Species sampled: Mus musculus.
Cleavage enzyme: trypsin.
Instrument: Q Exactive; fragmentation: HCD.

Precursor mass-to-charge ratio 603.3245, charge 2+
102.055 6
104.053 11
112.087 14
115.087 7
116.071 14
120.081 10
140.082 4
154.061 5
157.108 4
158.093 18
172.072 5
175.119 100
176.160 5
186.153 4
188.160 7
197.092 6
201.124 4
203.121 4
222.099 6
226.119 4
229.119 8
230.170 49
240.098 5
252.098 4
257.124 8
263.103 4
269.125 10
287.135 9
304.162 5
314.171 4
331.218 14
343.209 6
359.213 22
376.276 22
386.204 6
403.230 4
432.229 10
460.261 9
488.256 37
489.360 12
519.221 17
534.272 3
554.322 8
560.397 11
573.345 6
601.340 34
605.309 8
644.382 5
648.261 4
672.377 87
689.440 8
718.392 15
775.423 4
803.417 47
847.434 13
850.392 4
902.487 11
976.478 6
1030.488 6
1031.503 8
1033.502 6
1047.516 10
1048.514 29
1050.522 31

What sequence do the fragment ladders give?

The precursor sits at m/z 603.3245 with charge 2+, so the neutral mass is 1204.634 Da.

y series, read from the C-terminus, starting from water plus a proton (19.018):
y1 175.119: +156.101 = R
y2 304.162: +129.043 = E
y3 403.230: +99.068 = V
y4 534.272: +131.042 = M
y5 605.309: +71.037 = A
y6 718.392: +113.083 = L/I
y7 847.434: +129.042 = possibly E
Step from the final y ion to the whole peptide (MH+): 358.21 = E with the terminal +229.16

b fragments, read from the N-terminus, starting with one proton (1.007):
b1 359.213: +358.206 = E with the terminal +229.16
b2 488.256: +129.043 = possibly E
b3 601.340: +113.084 = L/I
b4 672.377: +71.037 = A
b5 803.417: +131.040 = M
b6 902.487: +99.070 = V
Last b ion to whole peptide (MH+, less water): 285.14 = possibly E + R, or V + W (order not shown)

From these steps alone: (+229.16)-E<gap 129.043>LAMVER. Any L could be I.

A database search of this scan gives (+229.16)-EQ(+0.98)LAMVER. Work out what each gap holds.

Q(+0.98) accounts for the 129.043 gap (calc. 129.043).
Peptide mass: 1204.632 Da (calculated).

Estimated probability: 99%
Fragment matches: y1 = 175.119; y2 = 304.162; y3 = 403.230; y4 = 534.272; y5 = 605.309; y6 = 718.392; y7 = 847.434; b1 = 359.213; b2 = 488.256; b3 = 601.340; b4 = 672.377; b5 = 803.417; b6 = 902.487; y1-H2O = 157.108; y1-NH3 = 158.093; y2-NH3 = 287.135; y3-NH3 = 386.204; a1 = 331.218; a2 = 460.261; a3 = 573.345; a4 = 644.382; a5 = 775.423; int. VE-CO = 201.124; int. VE = 229.119; int. Q(+0.98)LA = 314.171; imm. E = 102.055; imm. M = 104.053; imm. R-NH3 = 112.087; tag ion = 230.170